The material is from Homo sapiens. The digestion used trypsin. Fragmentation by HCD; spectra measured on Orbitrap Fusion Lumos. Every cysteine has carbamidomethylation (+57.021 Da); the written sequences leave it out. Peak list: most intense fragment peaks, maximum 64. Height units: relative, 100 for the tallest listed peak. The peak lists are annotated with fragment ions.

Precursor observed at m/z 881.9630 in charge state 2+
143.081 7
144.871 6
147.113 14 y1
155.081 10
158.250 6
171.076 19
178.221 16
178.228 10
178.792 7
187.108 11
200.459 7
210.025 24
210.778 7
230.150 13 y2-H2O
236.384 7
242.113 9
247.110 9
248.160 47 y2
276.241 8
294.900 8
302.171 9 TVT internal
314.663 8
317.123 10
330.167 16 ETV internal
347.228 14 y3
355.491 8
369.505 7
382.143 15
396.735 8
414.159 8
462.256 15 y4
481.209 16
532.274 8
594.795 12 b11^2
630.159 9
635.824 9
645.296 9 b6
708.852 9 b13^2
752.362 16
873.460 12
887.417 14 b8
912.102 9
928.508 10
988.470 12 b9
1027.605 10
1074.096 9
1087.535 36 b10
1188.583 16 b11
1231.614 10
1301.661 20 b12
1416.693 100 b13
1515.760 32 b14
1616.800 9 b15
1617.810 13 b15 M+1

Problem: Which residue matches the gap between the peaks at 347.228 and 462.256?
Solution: Observed difference: 115.028. Matching residue: aspartate (D). Residue mass: 115.027.

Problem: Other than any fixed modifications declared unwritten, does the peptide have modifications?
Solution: None.

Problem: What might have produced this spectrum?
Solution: GQTSDRLETVTLDVTK, probability 0.99